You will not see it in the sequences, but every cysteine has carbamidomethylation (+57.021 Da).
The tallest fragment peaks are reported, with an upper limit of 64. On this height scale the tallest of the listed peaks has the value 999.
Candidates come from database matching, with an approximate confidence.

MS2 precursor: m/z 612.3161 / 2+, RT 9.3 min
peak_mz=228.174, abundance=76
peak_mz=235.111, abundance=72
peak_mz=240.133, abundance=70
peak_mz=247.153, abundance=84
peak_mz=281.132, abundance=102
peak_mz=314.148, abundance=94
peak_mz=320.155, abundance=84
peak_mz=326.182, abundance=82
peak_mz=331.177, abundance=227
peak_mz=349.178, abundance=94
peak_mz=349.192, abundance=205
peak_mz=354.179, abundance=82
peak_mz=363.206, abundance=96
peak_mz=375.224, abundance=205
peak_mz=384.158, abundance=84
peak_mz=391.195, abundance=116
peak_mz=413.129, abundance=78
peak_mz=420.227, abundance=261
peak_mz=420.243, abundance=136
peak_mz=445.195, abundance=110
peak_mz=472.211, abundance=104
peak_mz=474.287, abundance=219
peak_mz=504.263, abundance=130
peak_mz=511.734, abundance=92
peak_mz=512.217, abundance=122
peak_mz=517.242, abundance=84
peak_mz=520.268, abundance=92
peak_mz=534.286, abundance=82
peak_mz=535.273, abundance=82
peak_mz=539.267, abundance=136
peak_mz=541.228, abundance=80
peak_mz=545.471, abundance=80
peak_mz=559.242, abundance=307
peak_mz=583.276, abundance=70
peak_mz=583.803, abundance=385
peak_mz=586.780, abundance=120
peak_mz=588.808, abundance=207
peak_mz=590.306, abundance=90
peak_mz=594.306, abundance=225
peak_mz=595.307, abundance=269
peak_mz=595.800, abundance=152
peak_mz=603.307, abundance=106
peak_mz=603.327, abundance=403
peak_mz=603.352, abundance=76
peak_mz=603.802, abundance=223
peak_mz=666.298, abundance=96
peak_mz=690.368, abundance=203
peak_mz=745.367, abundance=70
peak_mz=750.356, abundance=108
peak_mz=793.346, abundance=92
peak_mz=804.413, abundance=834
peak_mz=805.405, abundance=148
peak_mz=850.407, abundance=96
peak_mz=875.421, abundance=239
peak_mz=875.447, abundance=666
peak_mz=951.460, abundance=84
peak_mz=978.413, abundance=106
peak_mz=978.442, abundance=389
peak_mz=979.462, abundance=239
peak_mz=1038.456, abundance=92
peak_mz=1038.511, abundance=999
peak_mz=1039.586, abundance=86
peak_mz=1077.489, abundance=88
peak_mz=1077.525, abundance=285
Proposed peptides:
* GKYANSEVEVK (0.99)
Mods: none
Elemental formula: C53H86N14O19
Calculated mass: 1222.6194 Da
Precursor error: -1.4 ppm
Bonds covered: 10 of 10
Protein's organism: Bos taurus
Neutral mass: 1222.618 Da
Order not shown by the fragments: none
Fragment annotation: y3 (375.22), y4 (474.29), y5 (603.33), y6 (690.37), y7 (804.41), y8 (875.45), y9 (1038.51), y10²⁺ (583.80), b3 (349.19), b4 (420.23), b7 (750.36), b9 (978.44), b10 (1077.53), b10²⁺ (539.27), b3-H2O (331.18), b5-NH3 (517.24), prec-H2O²⁺ (603.31), prec-NH3²⁺ (603.80), int. KYA (363.21), int. SEVE (445.20)

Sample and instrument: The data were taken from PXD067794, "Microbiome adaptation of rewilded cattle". The material is from Bos taurus. The sample: material: feces; setting: rewilded free-ranging herd, forest and coastal foraging; extract: microbial cell protein, in-gel tryptic digest. Peptides were produced with trypsin as the protease. Recorded on timsTOF Pro.